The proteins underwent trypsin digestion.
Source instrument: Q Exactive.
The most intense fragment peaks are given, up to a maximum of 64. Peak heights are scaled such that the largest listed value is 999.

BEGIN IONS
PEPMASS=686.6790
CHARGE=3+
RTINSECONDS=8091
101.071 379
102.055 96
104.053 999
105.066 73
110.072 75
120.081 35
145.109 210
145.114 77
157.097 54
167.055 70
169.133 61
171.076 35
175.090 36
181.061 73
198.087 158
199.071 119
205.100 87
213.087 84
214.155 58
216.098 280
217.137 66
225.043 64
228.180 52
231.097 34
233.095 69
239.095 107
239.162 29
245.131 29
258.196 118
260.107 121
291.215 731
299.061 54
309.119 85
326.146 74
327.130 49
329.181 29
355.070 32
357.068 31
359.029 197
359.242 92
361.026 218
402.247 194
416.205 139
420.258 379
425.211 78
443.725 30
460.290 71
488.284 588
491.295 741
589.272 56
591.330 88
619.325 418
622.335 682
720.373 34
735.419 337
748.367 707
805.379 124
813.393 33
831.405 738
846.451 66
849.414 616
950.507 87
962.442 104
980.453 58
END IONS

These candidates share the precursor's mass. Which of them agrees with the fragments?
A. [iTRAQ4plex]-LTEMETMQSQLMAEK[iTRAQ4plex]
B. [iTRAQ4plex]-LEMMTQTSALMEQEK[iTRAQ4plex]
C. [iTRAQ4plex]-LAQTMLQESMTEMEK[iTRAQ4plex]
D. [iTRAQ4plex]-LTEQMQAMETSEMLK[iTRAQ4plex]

A, which is [iTRAQ4plex]-LTEMETMQSQLMAEK[iTRAQ4plex]. Match counts for b and y ions: 13 for A, 3 for B, 3 for C and 4 for D.

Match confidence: 0.99
Annotation: 101.071 -> imm Q, 102.055 -> imm E, 104.053 -> imm M, 145.109 -> intact tag, 198.087 -> int(QS-H2O), 205.100 -> int(TM-CO), 213.087 -> int(TE-H2O), 216.098 -> int(QS), 217.137 -> int(LM-CO), 231.097 -> int(TE), 233.095 -> int(TM), 245.131 -> int(LM), 258.196 -> b1, 260.107 -> int(MQ), 291.215 -> y1, 329.181 -> int(SQL), 359.242 -> b2, 402.247 -> y2-H2O, 420.258 -> y2, 460.290 -> a3, 488.284 -> b3, 491.295 -> y3, 591.330 -> a4, 619.325 -> b4, 622.335 -> y4, 720.373 -> a5, 735.419 -> y5, 748.367 -> b5, 831.405 -> b6-H2O, 846.451 -> y6-NH3, 849.414 -> b6, 950.507 -> y7, 962.442 -> b7-H2O, 980.453 -> b7